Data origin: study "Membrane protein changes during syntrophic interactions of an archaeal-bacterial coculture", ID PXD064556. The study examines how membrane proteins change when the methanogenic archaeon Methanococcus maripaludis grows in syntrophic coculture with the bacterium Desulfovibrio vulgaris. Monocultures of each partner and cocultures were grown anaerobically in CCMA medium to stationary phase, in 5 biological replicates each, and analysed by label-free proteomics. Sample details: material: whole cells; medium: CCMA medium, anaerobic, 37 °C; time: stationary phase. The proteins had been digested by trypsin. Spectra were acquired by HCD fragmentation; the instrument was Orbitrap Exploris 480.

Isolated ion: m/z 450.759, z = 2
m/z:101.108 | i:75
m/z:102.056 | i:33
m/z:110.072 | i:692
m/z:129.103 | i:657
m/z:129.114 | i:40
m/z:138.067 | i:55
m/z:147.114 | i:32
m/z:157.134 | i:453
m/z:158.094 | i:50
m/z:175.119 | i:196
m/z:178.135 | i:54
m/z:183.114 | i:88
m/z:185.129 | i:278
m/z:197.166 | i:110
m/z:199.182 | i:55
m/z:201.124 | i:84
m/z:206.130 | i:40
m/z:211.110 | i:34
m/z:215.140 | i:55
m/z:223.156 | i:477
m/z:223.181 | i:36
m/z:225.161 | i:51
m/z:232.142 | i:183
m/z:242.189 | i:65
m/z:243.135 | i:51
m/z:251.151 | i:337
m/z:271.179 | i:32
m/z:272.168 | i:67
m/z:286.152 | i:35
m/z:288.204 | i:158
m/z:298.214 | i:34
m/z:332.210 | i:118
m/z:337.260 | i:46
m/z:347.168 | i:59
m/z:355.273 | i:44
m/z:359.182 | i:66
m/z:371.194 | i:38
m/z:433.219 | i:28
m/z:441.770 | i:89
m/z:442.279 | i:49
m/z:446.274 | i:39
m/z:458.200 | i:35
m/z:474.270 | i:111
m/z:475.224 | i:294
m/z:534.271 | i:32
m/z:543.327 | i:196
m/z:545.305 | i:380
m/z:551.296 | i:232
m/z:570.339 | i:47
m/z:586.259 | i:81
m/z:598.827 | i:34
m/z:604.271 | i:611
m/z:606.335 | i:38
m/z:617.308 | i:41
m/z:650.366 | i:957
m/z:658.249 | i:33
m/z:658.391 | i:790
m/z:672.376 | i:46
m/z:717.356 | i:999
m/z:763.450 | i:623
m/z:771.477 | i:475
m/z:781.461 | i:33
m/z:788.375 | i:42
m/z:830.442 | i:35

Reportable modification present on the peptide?
No, none.

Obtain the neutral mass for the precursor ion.
899.503 Da, calculated as (m/z − 1.00728) × 2.

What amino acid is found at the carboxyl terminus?
R (arginine).

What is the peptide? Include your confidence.
HLVTFQR
Confidence: near certain, 99%

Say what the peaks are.
imm H = 110.072, imm R = 129.114, y1-NH3+ = 158.094, y1+ = 175.119, a2+ = 223.156, b2+ = 251.151, y2-NH3+ = 286.152, b3-H2O+ = 332.210, y3-NH3+ = 433.219, y4-NH3+ = 534.271, y4+ = 551.296, y5+ = 650.366, y6+ = 763.450
Likely also present: KLIAGELR [z=2] - b2+ = 242.189, y2+ = 288.204, b3+ = 355.273, y4+ = 474.270, y5+ = 545.305, y6+ = 658.391, y7+ = 771.477